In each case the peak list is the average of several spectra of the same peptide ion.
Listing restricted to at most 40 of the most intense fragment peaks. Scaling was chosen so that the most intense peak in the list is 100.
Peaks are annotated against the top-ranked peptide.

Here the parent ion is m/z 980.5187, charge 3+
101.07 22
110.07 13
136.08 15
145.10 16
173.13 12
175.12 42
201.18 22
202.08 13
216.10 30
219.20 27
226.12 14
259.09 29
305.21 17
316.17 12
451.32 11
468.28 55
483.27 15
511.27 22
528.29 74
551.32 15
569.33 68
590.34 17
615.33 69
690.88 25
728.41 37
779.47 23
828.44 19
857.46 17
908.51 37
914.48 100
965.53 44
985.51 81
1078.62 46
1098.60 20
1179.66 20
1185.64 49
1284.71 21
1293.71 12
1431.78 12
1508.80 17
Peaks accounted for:
y1	175.12
y4	528.29
y5	615.33
y6	728.41
y7	857.46
y8	914.48
y9	985.51
y10	1098.60
y11	1185.64
y12	1284.71
y13	1431.78
b1	468.28
b2	569.33
b4	779.47
b5	908.51
b6	965.53
b7	1078.62
b8	1179.66
b9	1293.71
b11	1508.80
y4-NH3	511.27
b2-H2O	551.32
int(NS)	202.08
int(TN)	216.10
int(PQ)	226.12
immonium Q	101.07
immonium Y	136.08
intact tag	305.21
What it could be:
#1 [iTRAQ8plex]-YTPLEGLTNSQFVSIAGEISPQQR - firm
Mods: an iTRAQ 8-plex tag on the N-terminus
Elemental formula: C123[13C]7H207N34[15N]O42
Bonds covered: 19 of 23
Order taken from the database: P3-L4, S10-Q11, P21-Q23

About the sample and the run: Taxon: Escherichia coli. Fragmentation | HCD.